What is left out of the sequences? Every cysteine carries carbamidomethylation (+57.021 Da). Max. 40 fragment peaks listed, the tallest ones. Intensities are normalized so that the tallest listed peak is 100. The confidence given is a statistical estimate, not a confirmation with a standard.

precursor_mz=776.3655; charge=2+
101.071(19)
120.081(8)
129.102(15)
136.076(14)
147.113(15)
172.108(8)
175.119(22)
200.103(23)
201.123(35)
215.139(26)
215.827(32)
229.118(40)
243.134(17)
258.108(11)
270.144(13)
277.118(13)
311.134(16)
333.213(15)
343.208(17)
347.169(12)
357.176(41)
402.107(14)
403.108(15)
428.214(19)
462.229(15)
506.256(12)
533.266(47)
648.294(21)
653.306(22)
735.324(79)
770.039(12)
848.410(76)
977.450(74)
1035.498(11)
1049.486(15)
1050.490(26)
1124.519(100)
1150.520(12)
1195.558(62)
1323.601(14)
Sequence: VEQAFELSDASAER [99%]
Theoretical neutral mass: 1550.7213 Da; Explained intensity: 76%; Precursor neutral mass: 1550.716 Da; Stretches of unproven order: V1-E2, S11-E13
Ion assignments:
101.071(19) [Q immonium]
120.081(8) [F immonium]
129.102(15) [none]
136.076(14) [none]
147.113(15) [none]
172.108(8) [internal QA-CO]
175.119(22) [y1+]
200.103(23) [internal QA]
201.123(35) [a2+]
215.139(26) [internal EL-CO]
215.827(32) [none]
229.118(40) [b2+]
243.134(17) [internal EL]
258.108(11) [internal EQ]
270.144(13) [none]
277.118(13) [internal FE]
311.134(16) [none]
333.213(15) [none]
343.208(17) [none]
347.169(12) [internal QAF]
357.176(41) [b3+]
402.107(14) [none]
403.108(15) [none]
428.214(19) [b4+]
462.229(15) [y4+]
506.256(12) [none]
533.266(47) [y5+]
648.294(21) [y6+]
653.306(22) [y12-H2O++]
735.324(79) [y7+]
770.039(12) [none]
848.410(76) [y8+]
977.450(74) [y9+]
1035.498(11) [none]
1049.486(15) [none]
1050.490(26) [none]
1124.519(100) [y10+]
1150.520(12) [none]
1195.558(62) [y11+]
1323.601(14) [y12+]

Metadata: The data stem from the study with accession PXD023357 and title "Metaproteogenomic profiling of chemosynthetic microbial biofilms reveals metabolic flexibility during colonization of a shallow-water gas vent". Proteins extracted in Laemmli buffer with DTT, sonication, 95 °C, then urea; SDS-PAGE in-gel tryptic digest; label-free nanoLC-MS/MS on C18 with Q Exactive HF, data-dependent top-20 HCD; X!Tandem search against metagenomes. Conditions of this sample: organism: microbial mat metagenome (Epsilon- and Gammaproteobacteria); material: filamentous microbial biofilm; setting: shallow-water marine gas vent, about 3 m depth; extract: total protein, Laemmli buffer and urea, in-gel trypsin digest; method: label-free nanoLC-MS/MS, C18, Q Exactive HF, data-dependent acquisition. Protease used: trypsin.